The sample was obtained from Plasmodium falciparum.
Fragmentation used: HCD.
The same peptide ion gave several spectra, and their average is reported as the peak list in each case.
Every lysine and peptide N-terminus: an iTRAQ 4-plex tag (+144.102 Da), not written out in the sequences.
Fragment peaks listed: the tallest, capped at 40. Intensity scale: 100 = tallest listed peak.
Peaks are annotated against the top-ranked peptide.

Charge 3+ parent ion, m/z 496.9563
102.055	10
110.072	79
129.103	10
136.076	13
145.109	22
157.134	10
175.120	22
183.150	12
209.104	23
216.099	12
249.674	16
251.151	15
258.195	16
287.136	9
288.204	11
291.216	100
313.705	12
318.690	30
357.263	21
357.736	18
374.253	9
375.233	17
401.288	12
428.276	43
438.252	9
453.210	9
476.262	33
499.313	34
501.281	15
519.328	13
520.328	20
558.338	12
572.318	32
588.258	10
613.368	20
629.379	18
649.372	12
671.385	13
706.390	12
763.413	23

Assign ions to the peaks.
immonium E = 102.06; immonium Y = 136.08; intact tag = 145.11; y1 = 175.12; y4(2+) = 249.67; b1 = 258.20; y2 = 288.20; b2 = 357.26; y3 = 401.29; b3 = 520.33; y5 = 613.37; b4 = 649.37; b5 = 706.39; b6 = 763.41

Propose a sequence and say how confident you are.
  IVYEGGIDPILR (0.99)

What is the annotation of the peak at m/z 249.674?
m/z 249.674: y4(2+), the last 4 residues (PILR), charge 2+.